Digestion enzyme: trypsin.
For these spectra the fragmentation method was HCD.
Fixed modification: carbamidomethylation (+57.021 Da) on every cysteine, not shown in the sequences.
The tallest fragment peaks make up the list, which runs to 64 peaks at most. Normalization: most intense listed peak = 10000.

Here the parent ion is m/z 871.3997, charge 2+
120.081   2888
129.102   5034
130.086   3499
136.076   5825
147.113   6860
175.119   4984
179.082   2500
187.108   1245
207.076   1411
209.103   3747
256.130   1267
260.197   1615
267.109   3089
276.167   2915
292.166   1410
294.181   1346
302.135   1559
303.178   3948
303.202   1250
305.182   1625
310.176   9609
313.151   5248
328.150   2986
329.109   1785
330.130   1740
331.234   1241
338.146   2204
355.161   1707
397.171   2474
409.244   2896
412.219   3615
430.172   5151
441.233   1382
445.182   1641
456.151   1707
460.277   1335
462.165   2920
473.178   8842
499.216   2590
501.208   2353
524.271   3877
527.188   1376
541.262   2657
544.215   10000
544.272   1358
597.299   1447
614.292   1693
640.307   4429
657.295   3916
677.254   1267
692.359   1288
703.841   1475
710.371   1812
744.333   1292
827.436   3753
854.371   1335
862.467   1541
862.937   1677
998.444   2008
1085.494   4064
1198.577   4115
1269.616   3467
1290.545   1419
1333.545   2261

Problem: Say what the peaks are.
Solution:
129.10  y1-H2O+
130.09  y1-NH3+
136.08  immonium Y
147.11  y1+
179.08  a1+
187.11  int. SV
207.08  b1+
209.10  int. HA
267.11  int. EH
292.17  y2-H2O+
302.14  int. SVD
310.18  y2+
338.15  int. EHA
409.24  y3+
445.18  a3+
462.17  int. CSVD
473.18  b3+
524.27  y4+
544.22  b4+
657.30  b5+
692.36  y6-H2O+
703.84  y12++
710.37  y6+
744.33  b6+
854.37  b7-H2O+
1085.49  y9+
1198.58  y10+
1269.62  y11+
1333.55  b11+

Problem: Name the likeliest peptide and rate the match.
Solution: [Carbamyl]-YEHALSQCSVDVYK
Posterior probability: 99%